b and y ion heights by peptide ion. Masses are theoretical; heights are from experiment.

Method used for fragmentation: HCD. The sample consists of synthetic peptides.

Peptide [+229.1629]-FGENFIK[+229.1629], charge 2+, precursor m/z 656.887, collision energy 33
376.276 100 "y1"
377.239 53 "b1"
434.260 14 "b2"
489.360 33 "y2"
563.303 39 "b3"
636.428 27 "y3"
677.346 33 "b4"
750.471 35 "y4"
824.414 34 "b5"
879.514 7 "y5"
936.535 42 "y6"
937.498 35 "b6"

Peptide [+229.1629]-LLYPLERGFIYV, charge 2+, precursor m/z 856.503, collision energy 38
281.150 17 "y2"
343.254 100 "b1"
456.338 85 "b2"
557.845 12 "b7++"
586.355 4 "b8++"
619.402 61 "b3"
659.890 12 "b9++"
716.432 13 "b10++"
754.425 15 "y6"
797.963 10 "b11++"
829.539 14 "b5"
883.467 3 "y7"
958.581 10 "b6"
996.551 3 "y8"
1093.604 41 "y9"
1256.667 27 "y10"
1369.751 22 "y11"

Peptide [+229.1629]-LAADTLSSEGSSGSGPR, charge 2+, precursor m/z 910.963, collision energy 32
175.119 5 "y1"
272.172 7 "y2"
329.193 7 "y3"
343.254 81 "b1"
414.291 52 "b2"
416.225 4 "y4"
473.247 6 "y5"
485.328 27 "b3"
560.279 5 "y6"
600.355 100 "b4"
647.311 4 "y7"
701.403 22 "b5"
704.332 36 "y8"
814.487 20 "b6"
833.375 7 "y9"
901.519 14 "b7"
920.407 14 "y10"
988.551 4 "b8"
1007.439 23 "y11"
1117.594 12 "b9"
1120.523 10 "y12"
1174.615 4 "b10"
1221.571 44 "y13"
1261.647 2 "b11"
1336.598 12 "y14"
1348.679 2 "b12"
1405.701 2 "b13"
1407.635 13 "y15"
1478.672 19 "y16"
1492.733 3 "b14"
1549.754 1 "b15"
1646.807 1 "b16"